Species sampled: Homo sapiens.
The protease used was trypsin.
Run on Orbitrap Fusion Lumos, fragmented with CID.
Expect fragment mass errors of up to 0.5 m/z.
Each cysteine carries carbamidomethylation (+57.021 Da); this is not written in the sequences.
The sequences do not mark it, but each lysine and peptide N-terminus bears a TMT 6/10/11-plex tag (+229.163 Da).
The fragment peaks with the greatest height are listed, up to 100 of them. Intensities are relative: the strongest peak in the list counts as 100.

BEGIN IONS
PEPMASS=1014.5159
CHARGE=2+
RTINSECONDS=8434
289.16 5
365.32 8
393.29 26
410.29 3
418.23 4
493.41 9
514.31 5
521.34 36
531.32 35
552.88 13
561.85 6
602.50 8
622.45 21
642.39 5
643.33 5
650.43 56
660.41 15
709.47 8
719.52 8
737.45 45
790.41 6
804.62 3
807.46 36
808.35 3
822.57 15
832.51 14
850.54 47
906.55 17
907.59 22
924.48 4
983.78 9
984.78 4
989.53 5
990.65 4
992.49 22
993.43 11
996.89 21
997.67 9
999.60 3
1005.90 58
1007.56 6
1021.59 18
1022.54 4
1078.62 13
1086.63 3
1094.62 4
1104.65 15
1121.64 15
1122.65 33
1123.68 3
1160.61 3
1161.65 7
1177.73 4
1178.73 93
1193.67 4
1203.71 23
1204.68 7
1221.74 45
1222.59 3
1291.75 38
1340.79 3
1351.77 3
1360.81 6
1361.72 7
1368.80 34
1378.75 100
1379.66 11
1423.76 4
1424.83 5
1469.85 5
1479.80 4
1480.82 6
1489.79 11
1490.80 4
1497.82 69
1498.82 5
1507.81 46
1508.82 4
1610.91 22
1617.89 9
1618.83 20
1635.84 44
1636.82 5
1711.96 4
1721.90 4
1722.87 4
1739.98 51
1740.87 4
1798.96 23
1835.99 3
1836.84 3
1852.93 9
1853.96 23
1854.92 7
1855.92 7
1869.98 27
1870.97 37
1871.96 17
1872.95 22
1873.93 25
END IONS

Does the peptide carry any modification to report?
Modifications to report: none.

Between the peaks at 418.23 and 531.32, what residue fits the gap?
A difference of 113.09 is observed; it matches leucine or isoleucine (L/I), residue mass 113.08.

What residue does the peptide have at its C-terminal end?
Arginine, written R.

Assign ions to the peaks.
289.16 = y2 | 365.32 = a1 | 393.29 = b1 | 418.23 = y3 | 493.41 = a2 | 514.31 = y4-17 | 521.34 = b2 | 531.32 = y4 | 622.45 = a3 | 642.39 = y5-18 | 650.43 = b3 | 660.41 = y5 | 709.47 = a4 | 719.52 = b4-18 | 737.45 = b4 | 790.41 = y6-17 | 807.46 = y6 | 808.35 = y6 M+1 | 822.57 = a5 | 832.51 = b5-18 | 850.54 = b5 | 906.55 = y7 | 907.59 = b6 | 989.53 = y8-18 | 1005.90 = p-18^2 | 1007.56 = y8 | 1021.59 = b7 | 1022.54 = b7 M+1 | 1094.62 = a8 | 1104.65 = b8-18 or y9-17 | 1121.64 = y9 | 1122.65 = b8 | 1123.68 = b8 M+1 | 1160.61 = y10-18 | 1161.65 = y10-17 | 1178.73 = y10 | 1193.67 = a9 | 1203.71 = b9-18 | 1221.74 = b9 | 1222.59 = b9 M+1 | 1291.75 = y11 | 1340.79 = a10 | 1351.77 = b10-17 | 1360.81 = y12-18 | 1361.72 = y12-17 | 1368.80 = b10 | 1378.75 = y12 | 1379.66 = y12 M+1 | 1469.85 = a11 | 1479.80 = b11-18 | 1480.82 = b11-17 | 1489.79 = y13-18 | 1497.82 = b11 | 1498.82 = b11 M+1 | 1507.81 = y13 | 1508.82 = y13 M+1 | 1610.91 = b12 | 1617.89 = y14-18 | 1618.83 = y14-17 | 1635.84 = y14 | 1636.82 = y14 M+1 | 1711.96 = a13 | 1721.90 = b13-18 | 1739.98 = b13 | 1740.87 = b13 M+1 | 1835.99 = b14-18 | 1836.84 = b14-18 M+1 | 1853.96 = b14 | 1854.92 = b14 M+1

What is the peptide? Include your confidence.
YQESLGNTVFELENR - 0.99